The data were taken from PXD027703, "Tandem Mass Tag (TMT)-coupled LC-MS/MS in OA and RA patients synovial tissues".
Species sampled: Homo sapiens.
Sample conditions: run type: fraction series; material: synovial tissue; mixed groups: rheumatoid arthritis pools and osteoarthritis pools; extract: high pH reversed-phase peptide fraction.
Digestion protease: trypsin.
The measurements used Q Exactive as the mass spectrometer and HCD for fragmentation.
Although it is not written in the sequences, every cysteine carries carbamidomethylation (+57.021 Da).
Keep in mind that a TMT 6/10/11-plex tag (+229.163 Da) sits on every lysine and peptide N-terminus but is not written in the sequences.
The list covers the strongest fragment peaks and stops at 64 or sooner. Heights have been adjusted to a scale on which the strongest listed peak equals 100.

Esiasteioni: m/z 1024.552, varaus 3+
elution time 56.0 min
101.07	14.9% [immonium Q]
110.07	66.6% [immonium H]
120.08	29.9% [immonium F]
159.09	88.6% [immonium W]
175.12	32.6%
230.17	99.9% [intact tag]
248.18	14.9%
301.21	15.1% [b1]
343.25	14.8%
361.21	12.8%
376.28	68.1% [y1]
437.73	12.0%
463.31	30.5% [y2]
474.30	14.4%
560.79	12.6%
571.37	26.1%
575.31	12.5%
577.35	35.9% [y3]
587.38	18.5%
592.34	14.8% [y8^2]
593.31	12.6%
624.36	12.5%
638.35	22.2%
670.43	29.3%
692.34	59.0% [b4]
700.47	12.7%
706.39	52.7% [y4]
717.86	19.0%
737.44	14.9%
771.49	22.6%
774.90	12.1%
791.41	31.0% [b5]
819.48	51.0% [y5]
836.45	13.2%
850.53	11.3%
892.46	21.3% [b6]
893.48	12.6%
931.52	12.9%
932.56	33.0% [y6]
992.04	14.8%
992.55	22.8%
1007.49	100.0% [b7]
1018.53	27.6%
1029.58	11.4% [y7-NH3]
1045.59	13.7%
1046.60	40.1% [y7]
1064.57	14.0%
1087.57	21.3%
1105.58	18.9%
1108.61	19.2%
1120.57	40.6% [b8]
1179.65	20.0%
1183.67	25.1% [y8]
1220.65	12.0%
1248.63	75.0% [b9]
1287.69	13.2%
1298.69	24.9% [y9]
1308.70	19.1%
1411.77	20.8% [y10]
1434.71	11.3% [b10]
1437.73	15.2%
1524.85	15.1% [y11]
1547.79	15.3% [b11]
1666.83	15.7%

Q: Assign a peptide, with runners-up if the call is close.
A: AFEN(deam)VTDLQWLILDHNLLENSK
Confidence: 95%

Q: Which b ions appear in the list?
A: b1, b4, b5, b6, b7, b8, b9, b10 and b11.

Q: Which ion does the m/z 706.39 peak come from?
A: The peak at m/z 706.39 comes from y4, that is, the last 4 residues (ENSK), charge 1+.

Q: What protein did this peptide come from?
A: Lumican (LUM, P51884), residues 85 to 106.

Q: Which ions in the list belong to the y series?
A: y1, y2, y3, y4, y5, y6, y7, y8, y9, y10 and y11.